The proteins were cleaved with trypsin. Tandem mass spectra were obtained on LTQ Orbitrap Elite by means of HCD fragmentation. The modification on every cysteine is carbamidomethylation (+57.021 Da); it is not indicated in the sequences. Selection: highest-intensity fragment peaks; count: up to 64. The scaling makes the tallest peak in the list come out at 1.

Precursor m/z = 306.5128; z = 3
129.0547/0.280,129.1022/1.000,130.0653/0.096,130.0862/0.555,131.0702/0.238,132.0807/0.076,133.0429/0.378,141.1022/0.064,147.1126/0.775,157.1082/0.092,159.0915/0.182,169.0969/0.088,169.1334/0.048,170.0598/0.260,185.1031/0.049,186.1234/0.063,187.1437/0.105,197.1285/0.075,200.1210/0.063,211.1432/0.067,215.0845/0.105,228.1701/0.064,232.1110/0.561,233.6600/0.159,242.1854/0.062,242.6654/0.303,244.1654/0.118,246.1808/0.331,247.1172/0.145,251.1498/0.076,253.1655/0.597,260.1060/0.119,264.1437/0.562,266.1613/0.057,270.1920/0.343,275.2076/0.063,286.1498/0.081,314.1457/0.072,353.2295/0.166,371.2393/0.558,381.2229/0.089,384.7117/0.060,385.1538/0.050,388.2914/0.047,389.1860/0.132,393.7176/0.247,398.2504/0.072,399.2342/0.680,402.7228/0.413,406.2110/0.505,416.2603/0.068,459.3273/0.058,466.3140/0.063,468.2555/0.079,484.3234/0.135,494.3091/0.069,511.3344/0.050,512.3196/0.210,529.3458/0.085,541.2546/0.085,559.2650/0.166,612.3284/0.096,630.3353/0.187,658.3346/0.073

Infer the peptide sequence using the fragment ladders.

The neutral mass is 916.517 Da for the 3+ precursor at m/z 306.5128.

Here is the y series, read from the C-terminus and starting from water plus a proton (19.018):
y1 147.1126: +128.0948 = K
y2 246.1808: +99.0682 = V
y3 406.2110: +160.0302 = C(+57.02)
Interval from the last y ion to the full peptide (MH+): 511.31 = a gap, left open

b ladder (N-terminus first), start = proton (1.007):
b2 270.1920: +269.1847 = a gap that could be L/I + R
b3 399.2342: +129.0422 = E
b4 512.3196: +113.0854 = L/I
Last b ion to MH+ minus water: 387.19 = a gap, left open

These steps get as far as [269.1847]ELCVK, leaving the gaps open. Any L could be I.

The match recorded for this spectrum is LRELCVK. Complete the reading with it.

269.1847 = LR (calculated 269.185)
Total: 916.516 Da calculated, 916.517 Da from the precursor.

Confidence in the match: 99%
Assignments:
- y1-H2O, 129.1022
- y1, 147.1126
- b3, 399.2342
- b2-NH3, 253.1655
- internal CV-CO, 232.1110
- a3, 371.2393
- y1-NH3, 130.0862
- y3, 406.2110
- y6++, 402.7228
- Imm-C(cam), 133.0429
- b2, 270.1920
- y2, 246.1808
- y6-H2O++, 393.7176
- b4, 512.3196
- internal RELC, 559.2650
- a4, 484.3234
- y3-NH3, 389.1860
- internal CV, 260.1060
- b3-H2O, 381.2229
- internal RE, 286.1498
- b4-H2O, 494.3091
- y2-H2O, 228.1701
- b3++, 200.1210